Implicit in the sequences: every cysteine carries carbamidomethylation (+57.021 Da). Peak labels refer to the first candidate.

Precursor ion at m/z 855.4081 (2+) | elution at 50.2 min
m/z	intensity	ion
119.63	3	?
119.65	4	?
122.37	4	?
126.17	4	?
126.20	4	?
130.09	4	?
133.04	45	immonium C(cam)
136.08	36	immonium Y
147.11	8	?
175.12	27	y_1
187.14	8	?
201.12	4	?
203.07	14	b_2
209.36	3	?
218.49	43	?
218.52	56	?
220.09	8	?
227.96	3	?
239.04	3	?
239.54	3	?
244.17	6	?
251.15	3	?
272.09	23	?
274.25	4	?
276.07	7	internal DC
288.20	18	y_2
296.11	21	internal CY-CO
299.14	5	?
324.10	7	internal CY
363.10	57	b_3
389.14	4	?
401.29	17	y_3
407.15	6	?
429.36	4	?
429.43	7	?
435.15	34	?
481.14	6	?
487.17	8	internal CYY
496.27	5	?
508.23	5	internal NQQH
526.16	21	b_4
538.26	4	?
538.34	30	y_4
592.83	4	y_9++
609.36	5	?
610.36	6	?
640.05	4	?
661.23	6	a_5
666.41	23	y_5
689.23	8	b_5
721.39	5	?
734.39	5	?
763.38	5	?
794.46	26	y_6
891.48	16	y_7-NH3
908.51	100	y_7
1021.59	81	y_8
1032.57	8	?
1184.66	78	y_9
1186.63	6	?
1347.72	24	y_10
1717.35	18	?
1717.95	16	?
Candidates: {"SDCYYINQQHLLR": 0.99}
Modifications: only the fixed ones | Chemical formula: C74H112N22O23S | Theoretical neutral mass: 1708.7991 Da | Intensity explained: 66% | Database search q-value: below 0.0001 | Organism: Drosophila melanogaster | Neutral mass: 1708.802 Da | Residues whose order the peaks leave open: S1-D2

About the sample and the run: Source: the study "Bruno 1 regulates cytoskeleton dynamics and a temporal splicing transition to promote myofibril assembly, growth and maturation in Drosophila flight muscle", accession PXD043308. organism=Drosophila melanogaster. For digestion, trypsin was used. Fragment spectra were generated by HCD and measured on Q Exactive HF.